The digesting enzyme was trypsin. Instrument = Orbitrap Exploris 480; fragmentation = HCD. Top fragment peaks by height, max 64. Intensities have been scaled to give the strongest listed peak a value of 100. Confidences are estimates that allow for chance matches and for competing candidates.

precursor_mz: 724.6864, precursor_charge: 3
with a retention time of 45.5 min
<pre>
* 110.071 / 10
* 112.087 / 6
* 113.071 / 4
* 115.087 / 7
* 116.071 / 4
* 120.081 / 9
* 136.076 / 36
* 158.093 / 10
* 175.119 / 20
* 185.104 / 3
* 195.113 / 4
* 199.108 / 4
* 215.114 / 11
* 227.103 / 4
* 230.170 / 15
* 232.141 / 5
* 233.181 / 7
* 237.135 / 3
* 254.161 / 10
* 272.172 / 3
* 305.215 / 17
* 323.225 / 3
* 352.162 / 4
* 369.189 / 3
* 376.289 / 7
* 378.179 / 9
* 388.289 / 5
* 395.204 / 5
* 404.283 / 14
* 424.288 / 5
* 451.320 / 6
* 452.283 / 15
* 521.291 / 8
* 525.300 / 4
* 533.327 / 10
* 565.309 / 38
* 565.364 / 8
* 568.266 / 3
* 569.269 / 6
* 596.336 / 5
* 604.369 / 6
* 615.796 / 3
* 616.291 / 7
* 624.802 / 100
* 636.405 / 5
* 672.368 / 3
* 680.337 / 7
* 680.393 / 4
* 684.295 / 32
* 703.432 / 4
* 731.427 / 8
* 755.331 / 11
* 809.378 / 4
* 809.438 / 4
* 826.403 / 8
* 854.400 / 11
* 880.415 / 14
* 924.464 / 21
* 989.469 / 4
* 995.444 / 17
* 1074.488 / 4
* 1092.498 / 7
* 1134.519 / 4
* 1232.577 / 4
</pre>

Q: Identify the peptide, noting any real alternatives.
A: (tmtpro)-VEFEDPRDAEDAVYGR (very strong)

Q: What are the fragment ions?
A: 175.12 -> y1, 232.14 -> y2, 395.20 -> y3, 565.31 -> y5, 680.34 -> y6, 809.38 -> y7, 880.42 -> y8, 995.44 -> y9, 624.80 -> y11++, 404.28 -> b1, 533.33 -> b2, 680.39 -> b3, 809.44 -> b4, 924.46 -> b5, 158.09 -> y1-NH3, 215.11 -> y2-NH3, 378.18 -> y3-NH3, 1134.52 -> y10-NH3, 615.80 -> y11-H2O++, 616.29 -> y11-NH3++, 376.29 -> a1, 254.16 -> int(PR), 369.19 -> int(DPR), 569.27 -> int(PRDAE), 684.30 -> int(PRDAED), 112.09 -> immonium R-NH3, 120.08 -> immonium F, 136.08 -> immonium Y, 305.22 -> tag ion

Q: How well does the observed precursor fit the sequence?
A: m/z calculated: 724.6891. Resulting error: -3.8 ppm.